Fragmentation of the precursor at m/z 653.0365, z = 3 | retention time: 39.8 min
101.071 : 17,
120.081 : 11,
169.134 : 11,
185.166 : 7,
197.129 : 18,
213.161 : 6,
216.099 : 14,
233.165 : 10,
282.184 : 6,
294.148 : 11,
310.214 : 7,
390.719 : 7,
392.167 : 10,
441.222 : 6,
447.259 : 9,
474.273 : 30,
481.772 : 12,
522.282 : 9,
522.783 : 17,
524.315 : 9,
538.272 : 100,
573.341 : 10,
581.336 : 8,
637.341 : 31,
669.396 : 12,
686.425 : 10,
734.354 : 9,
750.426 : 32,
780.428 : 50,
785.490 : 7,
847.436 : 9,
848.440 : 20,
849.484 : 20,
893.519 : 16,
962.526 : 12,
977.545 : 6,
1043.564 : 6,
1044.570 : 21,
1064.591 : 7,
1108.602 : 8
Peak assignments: no assignments
Best hit: unidentified
Neutral mass: 1956.088 Da

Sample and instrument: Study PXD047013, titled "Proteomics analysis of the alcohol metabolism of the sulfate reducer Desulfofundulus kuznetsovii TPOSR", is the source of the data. The specimen is from Desulfofundulus sp. TPOSR. Recorded for this sample: strain: TPOSR (DSM 110707); genome: GCF_011393055.1; material: cells; treatment: lactate (20 mM) as electron donor; time: mid-exponential phase. The protein sample was treated with trypsin for digestion. Instrument = Orbitrap Exploris 480; fragmentation = HCD.